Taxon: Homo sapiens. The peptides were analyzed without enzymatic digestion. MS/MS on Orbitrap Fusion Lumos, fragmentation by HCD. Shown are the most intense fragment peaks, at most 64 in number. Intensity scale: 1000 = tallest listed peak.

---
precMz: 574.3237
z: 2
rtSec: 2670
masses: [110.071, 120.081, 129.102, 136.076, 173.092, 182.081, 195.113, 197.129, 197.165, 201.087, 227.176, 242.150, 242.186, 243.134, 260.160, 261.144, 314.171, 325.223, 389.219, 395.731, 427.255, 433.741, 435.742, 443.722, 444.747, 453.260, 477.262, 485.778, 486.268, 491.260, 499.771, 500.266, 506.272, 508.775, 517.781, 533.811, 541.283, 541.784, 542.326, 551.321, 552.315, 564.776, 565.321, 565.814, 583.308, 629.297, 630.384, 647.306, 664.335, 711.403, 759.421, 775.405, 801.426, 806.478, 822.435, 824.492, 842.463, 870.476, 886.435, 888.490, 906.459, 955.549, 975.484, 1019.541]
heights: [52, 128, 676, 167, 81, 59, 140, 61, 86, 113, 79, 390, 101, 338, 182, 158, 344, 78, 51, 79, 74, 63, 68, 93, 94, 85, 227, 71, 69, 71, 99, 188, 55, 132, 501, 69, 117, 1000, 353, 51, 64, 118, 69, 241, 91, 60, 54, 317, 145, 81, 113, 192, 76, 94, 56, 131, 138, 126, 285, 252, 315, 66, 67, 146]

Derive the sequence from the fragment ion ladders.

Precursor (2+) at m/z 574.3237: neutral mass 1146.633 Da.

In the y series, reading runs from the C-terminus and begins at water plus a proton (19.018):
y2 260.160: +241.142 = a gap that may be L/I + Q (this step gives no order)
y ion 630.384: +370.224 = a stretch of undetermined residues
y ion 759.421: +129.037 = E
y ion 906.459: +147.038 = M(+15.99)
y ion 1019.541: +113.082 = L/I
From: last y ion; to: whole peptide (MH+); difference: 128.10 = K

b series, N-terminal residue first, counted from a proton (1.007):
b2 242.186: +241.179 = a gap that may be K + L/I (this step gives no order)
b3 389.219: +147.033 = M(+15.99)
b5 647.306: +258.087 = perhaps E + E
b6 775.405: +128.099 = K
b7 888.490: +113.085 = L/I
The gap from the last b ion to the whole peptide (MH+, less water) is 241.14, which corresponds to a gap that may be L/I + Q (this step gives no order)

Joining the ladders at b 647.306 and y 630.384: 129.04 = E

These steps get as far as KLM(ox)EEKL[241.142 Da], leaving the gaps open. Each L may be isoleucine.

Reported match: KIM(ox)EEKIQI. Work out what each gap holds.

Gap 241.142 -> QI (241.143)
Whole peptide: calculated 1146.632 Da, measured 1146.633.

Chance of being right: 98%
Matched peaks: 242.150 is y2-18 | 542.326 is precursor-64^2 | 243.134 is y2-17 | 647.306 is b5 | 906.459 is y7 | 888.490 is b7 | 565.814 is precursor-17^2 | 775.405 is b6 | 500.266 is b8-17^2 | 260.160 is y2 | 1019.541 is y8 | 842.463 is y7-64 | 508.775 is b8^2 | 824.492 is b7-64 | 870.476 is b7-18 | 759.421 is y6 | 242.186 is b2 | 499.771 is b8-18^2 | 444.747 is b7^2 | 583.308 is b5-64 | 711.403 is b6-64 | 325.223 is b3-64 | 565.321 is precursor-18^2 | 435.742 is b7-18^2 | 955.549 is y8-64 | 629.297 is b5-18 | 630.384 is y5 | 389.219 is b3